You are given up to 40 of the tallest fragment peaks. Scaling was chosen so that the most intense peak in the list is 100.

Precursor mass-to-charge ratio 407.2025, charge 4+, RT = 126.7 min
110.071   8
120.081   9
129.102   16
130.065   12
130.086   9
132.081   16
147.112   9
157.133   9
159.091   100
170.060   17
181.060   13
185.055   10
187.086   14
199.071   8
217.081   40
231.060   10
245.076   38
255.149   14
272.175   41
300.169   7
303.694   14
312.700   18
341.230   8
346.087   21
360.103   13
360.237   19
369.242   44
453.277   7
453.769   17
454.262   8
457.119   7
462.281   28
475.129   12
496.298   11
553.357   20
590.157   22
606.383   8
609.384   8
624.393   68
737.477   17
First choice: DEDDDLWIALRHK - 99%
Formula: C71H108N20O24; Calculated mass: 1624.7845 Da; Intensity explained: 74%; Bond coverage: 9 of 12; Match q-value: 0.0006; Protein's organism: Homo sapiens; Measured neutral mass: 1624.781 Da
Peak assignments:
- 159.091: W immonium
- 624.393: y5
- 369.242: y6 2+
- 272.175: LW-CO internal
- 217.081: a2
- 245.076: b2
- 462.281: y7 2+
- 590.157: b5
- 346.087: DDD internal
- 553.357: y4
- 312.700: y5 2+
- 737.477: y6
- 453.769: y7-NH3 2+
- 129.102: y1-H2O
- 360.103: b3
- 475.129: b4
- 231.060: DD internal
- 130.086: y1-NH3
- 147.112: y1
- 341.230: ALR internal
- 110.071: H immonium
- 300.169: LW internal
- 457.119: b4-H2O

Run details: The sample analysed here came from Homo sapiens. Conditions of this sample: material: brain; extract: sarkosyl-insoluble fraction; method: label-free LC-MS/MS, Q Exactive Plus. Cleaved with trypsin. Fragmentation mode: HCD.